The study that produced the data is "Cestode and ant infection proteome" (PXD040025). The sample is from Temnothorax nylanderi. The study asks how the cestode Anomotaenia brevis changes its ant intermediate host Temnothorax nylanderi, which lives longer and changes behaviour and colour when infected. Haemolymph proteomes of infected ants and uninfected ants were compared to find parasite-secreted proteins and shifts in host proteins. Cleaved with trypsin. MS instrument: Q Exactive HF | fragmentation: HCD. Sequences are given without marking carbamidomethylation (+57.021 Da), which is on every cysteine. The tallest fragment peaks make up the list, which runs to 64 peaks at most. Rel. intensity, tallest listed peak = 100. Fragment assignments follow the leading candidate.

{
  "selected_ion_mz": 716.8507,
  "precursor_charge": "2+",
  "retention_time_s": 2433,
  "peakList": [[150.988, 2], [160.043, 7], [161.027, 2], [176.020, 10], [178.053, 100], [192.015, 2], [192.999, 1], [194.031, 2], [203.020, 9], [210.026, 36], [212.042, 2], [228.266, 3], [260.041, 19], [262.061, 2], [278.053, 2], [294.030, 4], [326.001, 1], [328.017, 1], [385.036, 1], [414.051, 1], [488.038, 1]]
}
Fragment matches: -
Interpretation: AVNSDGNSAEVELK (confidence 60%); something else (confidence 40%)
Observed mass: 1431.687 Da